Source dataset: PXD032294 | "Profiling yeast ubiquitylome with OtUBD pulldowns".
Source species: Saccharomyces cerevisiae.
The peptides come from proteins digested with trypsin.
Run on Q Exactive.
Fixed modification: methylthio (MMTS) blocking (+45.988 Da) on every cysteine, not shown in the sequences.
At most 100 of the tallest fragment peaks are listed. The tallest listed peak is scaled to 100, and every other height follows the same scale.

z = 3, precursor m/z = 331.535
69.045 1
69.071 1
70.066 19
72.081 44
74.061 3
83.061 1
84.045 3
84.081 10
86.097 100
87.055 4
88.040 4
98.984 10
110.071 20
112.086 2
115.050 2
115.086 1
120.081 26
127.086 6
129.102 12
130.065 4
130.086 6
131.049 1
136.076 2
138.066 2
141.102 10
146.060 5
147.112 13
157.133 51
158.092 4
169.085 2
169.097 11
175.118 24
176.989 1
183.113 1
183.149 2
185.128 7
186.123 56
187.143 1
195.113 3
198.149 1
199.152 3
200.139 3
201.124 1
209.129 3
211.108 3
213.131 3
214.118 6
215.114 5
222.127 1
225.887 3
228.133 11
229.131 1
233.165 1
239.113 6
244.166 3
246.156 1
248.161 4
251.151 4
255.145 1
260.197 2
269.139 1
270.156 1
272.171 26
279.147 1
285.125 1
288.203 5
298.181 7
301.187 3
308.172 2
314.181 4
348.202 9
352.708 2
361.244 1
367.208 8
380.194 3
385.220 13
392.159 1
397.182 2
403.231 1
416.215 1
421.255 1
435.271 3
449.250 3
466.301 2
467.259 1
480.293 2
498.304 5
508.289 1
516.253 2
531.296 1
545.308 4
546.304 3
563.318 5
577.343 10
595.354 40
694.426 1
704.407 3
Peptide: ALNVPLHTK
Assignment confidence: very strong
Competing matches: none close
Elemental formula: C45H77N13O12
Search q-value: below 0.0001
Protein match: Glutamate 5-kinase (PRO1, P32264)
Position in protein: 289-297
Precursor neutral mass: 991.583 Da
Order not fixed by the main ion series: A1-L2
Peak annotations: 70.066 is Imm-P; 72.081 is Imm-V; 74.061 is y1²⁺; 84.081 is Imm-K-NH3; 86.097 is Imm-L/I; 87.055 is Imm-N; 110.071 is Imm-H; 129.102 is y1-H2O; 130.086 is y1-NH3; 147.112 is y1; 157.133 is a2; 185.128 is b2; 186.123 is internal NV-CO; 200.139 is internal LN-CO; 214.118 is internal NV; 228.133 is internal LN; 239.113 is internal HT; 248.161 is y2; 251.151 is internal LH; 298.181 is y5²⁺; 348.202 is internal PLH; 367.208 is y3-H2O; 385.220 is y3; 449.250 is internal PLHT; 480.293 is y4-H2O; 498.304 is y4; 577.343 is y5-H2O; 595.354 is y5; 694.426 is y6